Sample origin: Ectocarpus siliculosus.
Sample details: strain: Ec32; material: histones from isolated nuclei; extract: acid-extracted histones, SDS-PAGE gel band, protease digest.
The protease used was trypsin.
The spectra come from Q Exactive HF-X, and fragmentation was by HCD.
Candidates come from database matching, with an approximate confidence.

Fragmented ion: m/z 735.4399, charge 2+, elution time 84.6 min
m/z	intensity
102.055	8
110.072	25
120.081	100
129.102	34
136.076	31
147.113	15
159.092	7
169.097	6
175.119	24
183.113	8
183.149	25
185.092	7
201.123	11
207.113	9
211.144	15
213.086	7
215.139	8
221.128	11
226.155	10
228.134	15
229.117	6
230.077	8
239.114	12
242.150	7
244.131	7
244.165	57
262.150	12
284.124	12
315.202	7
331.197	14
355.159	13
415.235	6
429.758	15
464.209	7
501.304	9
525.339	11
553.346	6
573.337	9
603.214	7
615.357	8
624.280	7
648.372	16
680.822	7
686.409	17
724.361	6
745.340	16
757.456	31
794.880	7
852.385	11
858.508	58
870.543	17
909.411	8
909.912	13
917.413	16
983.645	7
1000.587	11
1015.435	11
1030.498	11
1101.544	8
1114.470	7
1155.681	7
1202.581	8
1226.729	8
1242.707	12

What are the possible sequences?
KDLLSQLFPLAPK, probability 99%

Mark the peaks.
imm(F): 120.08
y1-H2O: 129.10
y1: 147.11
y2-H2O: 226.16
b2: 244.13
y2: 244.17
y3: 315.20
y5: 525.34
y9: 1000.59
b10: 1155.68
b11: 1226.73
Probably co-isolated: INSGDLIAIAEVVR/2 at m/z 735.42, with y1 175.12, b2 228.13, y5 573.34, y7 757.46, y8 870.54, y12 1242.71